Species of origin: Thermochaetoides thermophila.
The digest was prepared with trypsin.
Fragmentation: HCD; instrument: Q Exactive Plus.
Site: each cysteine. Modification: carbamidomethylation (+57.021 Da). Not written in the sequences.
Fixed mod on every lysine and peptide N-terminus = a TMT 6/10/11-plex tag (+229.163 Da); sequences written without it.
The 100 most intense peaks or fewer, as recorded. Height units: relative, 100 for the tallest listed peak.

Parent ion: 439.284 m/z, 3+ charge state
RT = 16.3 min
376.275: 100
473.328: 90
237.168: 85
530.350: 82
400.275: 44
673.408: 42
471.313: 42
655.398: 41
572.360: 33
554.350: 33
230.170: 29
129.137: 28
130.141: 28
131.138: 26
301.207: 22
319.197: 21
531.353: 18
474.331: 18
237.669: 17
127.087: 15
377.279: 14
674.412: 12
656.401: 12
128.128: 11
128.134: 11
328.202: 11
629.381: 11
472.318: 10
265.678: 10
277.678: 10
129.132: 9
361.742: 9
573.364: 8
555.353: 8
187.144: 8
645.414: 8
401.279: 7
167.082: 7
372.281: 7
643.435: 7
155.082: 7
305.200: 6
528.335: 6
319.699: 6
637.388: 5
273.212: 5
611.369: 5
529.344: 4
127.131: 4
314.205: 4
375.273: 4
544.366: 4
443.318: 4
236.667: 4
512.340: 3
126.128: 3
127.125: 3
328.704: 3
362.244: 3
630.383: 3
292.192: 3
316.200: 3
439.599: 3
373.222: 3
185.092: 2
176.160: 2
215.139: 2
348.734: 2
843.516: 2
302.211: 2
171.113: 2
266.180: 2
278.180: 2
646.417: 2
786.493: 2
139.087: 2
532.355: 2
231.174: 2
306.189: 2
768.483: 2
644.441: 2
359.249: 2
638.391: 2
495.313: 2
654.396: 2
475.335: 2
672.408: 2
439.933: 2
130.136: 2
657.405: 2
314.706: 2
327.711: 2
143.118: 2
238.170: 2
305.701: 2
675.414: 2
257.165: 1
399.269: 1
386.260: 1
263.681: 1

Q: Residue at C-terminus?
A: Lysine, symbol K.

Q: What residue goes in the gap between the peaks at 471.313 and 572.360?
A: Gap: 101.047 | Match: threonine (T) | Residue mass: 101.048

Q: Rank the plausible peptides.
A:
#1 AVATTLGPK	confident

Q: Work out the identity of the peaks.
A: 126.128 reporter | 127.087 int. GP-28 | 127.125 reporter | 127.131 reporter | 128.128 reporter | 128.134 reporter | 129.132 reporter | 129.137 reporter | 130.136 reporter | 130.141 reporter | 131.138 reporter | 143.118 int. VA-28 | 155.082 int. GP | 171.113 int. VA | 187.144 int. TL-28 | 215.139 int. TL | 230.170 tag ion | 231.174 tag ion 13C | 237.168 y2^2 | 237.669 y2^2 13C | 238.170 y2^2 13C2 | 257.165 y3-17^2 | 265.678 y3^2 | 266.180 y3^2 13C | 273.212 a1 | 301.207 b1 | 302.211 b1 13C | 359.249 y1-17 | 372.281 a2 | 376.275 y1 | 377.279 y1 13C | 400.275 b2 | 401.279 b2 13C | 443.318 a3 | 471.313 b3 | 472.318 b3 13C | 473.328 y2 | 474.331 y2 13C | 475.335 y2 13C2 | 512.340 y3-18 | 530.350 y3 | 531.353 y3 13C | 532.355 y3 13C2 | 544.366 a4 | 554.350 b4-18 | 555.353 b4-18 13C | 572.360 b4 | 573.364 b4 13C | 643.435 y4 | 644.441 y4 13C | 645.414 a5 | 646.417 a5 13C | 655.398 b5-18 | 656.401 b5-18 13C | 657.405 b5-18 13C2 | 673.408 b5 | 674.412 b5 13C | 675.414 b5 13C2 | 768.483 b6-18 | 786.493 b6 | 843.516 b7

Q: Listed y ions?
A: y1, y2, y3 and y4.

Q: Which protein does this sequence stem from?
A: Mitochondrial heat shock protein 60-like protein (CTHT_0006080, G0RYB3, Chaetomium thermophilum), residues 52 to 60.

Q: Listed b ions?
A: b1, b2, b3, b4, b5, b6 and b7.